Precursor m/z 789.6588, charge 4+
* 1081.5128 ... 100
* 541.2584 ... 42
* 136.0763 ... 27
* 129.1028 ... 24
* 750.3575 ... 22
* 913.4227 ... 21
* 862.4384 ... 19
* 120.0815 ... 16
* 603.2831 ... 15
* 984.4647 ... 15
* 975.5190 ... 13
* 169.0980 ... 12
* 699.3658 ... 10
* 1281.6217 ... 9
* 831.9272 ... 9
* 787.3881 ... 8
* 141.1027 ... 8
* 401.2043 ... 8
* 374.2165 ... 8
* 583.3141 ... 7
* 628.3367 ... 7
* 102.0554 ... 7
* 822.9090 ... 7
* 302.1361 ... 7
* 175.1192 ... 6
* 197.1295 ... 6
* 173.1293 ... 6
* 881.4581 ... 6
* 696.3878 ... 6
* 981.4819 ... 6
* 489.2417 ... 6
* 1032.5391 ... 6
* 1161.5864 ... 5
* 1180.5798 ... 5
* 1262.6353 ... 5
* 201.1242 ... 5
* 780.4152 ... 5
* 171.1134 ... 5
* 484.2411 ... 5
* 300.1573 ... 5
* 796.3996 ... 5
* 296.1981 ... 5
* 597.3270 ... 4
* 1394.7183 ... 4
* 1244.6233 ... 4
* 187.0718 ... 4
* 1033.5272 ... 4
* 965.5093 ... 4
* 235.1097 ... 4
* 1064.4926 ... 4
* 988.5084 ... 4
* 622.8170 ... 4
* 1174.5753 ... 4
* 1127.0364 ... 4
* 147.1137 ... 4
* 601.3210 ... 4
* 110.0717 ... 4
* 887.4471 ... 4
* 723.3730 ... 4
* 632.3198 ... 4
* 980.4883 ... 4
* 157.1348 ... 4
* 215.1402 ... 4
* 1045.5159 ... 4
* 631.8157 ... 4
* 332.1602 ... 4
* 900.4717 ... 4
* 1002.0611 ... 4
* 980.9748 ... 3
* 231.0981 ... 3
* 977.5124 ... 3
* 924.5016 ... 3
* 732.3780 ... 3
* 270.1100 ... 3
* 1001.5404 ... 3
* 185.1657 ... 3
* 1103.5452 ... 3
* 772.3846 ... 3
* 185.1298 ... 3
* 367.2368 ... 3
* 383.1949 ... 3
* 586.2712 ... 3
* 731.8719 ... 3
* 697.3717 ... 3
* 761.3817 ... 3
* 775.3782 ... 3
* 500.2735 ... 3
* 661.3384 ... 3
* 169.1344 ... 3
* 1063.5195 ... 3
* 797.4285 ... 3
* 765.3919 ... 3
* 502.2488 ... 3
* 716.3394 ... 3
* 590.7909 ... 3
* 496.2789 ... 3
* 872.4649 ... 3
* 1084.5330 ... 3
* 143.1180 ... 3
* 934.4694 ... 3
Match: LKADAEAYLGETVTEAVITVPAYFNDAQR
Chance of being right: 99%
Elemental formula: C141H219N35O47; Calculated mass: 3154.5823 Da; Mass error: +7.5 ppm; Matched intensity: 74%; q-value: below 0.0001; Protein's organism: Nitratidesulfovibrio vulgaris; Precursor neutral mass: 3154.606 Da
Fragment assignments: immonium E 102.0554 | immonium F 120.0815 | immonium Y 136.0763 | int PA-CO 141.1027 | int LG-CO 143.1180 | int PA 169.0980 | int VP-CO 169.1344 | int LG 171.1134 | int TV-CO 173.1293 | y1+ 175.1192 | int AD 187.0718 | int VP 197.1295 | int TV 201.1242 | int IT 215.1402 | int ET 231.0981 | int AY 235.1097 | b3-NH3+ 296.1981 | int LGE 300.1573 | int TEA 302.1361 | int PAY 332.1602 | y3+ 374.2165 | int LGET 401.2043 | y4+ 489.2417 | y9++ 541.2584 | y10++ 590.7909 | y5+ 603.2831 | b12-H2O++ 622.8170 | b6+ 628.3367 | b12++ 631.8157 | y11-H2O++ 632.3198 | b7+ 699.3658 | b14-NH3++ 723.3730 | b14++ 731.8719 | b14++ isotope 732.3780 | y6+ 750.3575 | y28++++ 761.3817 | b15-H2O++ 787.3881 | b15++ 796.3996 | b16-H2O++ 822.9090 | b16++ 831.9272 | b8+ 862.4384 | b17++ 881.4581 | y7+ 913.4227 | b9+ 975.5190 | y8+ 984.4647 | b19++ 988.5084 | b10+ 1032.5391 | y9-NH3+ 1064.4926 | y9+ 1081.5128 | b11+ 1161.5864 | y10+ 1180.5798 | b12-H2O+ 1244.6233 | b12+ 1262.6353 | y11+ 1281.6217 | y12+ 1394.7183

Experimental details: The study covers Nitratidesulfovibrio vulgaris str. Hildenborough and Methanococcus maripaludis S2. Conditions of this sample: material: whole cells; medium: CCMA medium, anaerobic, 37 °C; time: stationary phase. The enzyme used for digestion was trypsin. Spectra were acquired by HCD fragmentation; the instrument was Orbitrap Exploris 480.